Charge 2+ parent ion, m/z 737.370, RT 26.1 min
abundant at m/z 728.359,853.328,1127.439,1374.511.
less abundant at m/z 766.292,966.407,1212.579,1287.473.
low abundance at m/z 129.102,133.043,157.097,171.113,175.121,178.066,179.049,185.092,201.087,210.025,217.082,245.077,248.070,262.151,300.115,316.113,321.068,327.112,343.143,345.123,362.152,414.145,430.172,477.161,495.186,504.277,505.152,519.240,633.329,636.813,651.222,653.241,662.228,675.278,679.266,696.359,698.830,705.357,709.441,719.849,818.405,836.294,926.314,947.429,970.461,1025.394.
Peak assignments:
m/z 175.121: y1
m/z 262.151: y2
m/z 504.277: y4
m/z 633.329: y5
m/z 728.359: p-H2O(2+)
m/z 818.405: y7
m/z 947.429: y8
m/z 970.461: b8
m/z 1212.579: b10
Suggested sequence: QLERENAELESR
Match confidence: almost certain, 99%
Runners-up: none in contention
Modifications: none
Formula: C59H100N20O24
Theoretical neutral mass: 1472.7219 Da
Explained intensity: 20%
Cleavages seen: 6 of 11
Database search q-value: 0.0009
Measured neutral mass: 1472.725 Da
Order taken from the database: Q1-R4, N6-A7, L9-E10

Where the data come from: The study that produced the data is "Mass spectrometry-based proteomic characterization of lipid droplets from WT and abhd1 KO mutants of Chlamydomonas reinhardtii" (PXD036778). Organism of origin: Chlamydomonas reinhardtii. Recorded for this sample: material: isolated lipid droplets; treatment: nitrogen starvation; genotype: abhd1-1 knockout. Digestion protease: trypsin. Measured on Q Exactive HF.